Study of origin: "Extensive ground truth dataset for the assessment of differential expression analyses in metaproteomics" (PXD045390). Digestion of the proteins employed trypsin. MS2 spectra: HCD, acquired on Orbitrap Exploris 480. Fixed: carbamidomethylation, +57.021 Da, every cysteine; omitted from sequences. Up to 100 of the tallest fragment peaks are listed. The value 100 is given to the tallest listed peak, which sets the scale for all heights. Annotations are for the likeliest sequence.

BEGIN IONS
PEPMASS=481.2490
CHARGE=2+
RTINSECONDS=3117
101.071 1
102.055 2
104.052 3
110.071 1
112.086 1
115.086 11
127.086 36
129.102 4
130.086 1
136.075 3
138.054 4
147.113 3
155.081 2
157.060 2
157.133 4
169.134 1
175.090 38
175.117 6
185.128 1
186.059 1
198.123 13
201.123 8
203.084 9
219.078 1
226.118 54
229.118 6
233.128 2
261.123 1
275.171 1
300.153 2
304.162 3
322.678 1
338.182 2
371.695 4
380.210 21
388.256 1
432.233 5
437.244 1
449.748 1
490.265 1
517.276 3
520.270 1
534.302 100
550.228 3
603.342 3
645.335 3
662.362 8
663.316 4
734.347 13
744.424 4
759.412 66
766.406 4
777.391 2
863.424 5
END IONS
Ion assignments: 101.07 [Q immonium], 104.05 [M immonium], 112.09 [R-17 immonium], 136.08 [Y immonium], 175.09 [a2], 175.12 [y1], 198.12 [int PQ-28], 203.08 [b2], 226.12 [int PQ], 338.18 [y2], 371.70 [y6-17^2], 380.21 [y6^2], 437.24 [y3], 517.28 [y4-17], 534.30 [y4], 645.34 [y5-17], 662.36 [y5], 759.41 [y6]
Possible peptides:
#1 AMPQPVYR - 99%
Theoretical neutral mass: 960.4851 Da
Matched intensity: 69%
Backbone bonds with an ion: 6 of 7
Stretches of unproven order: A1-M2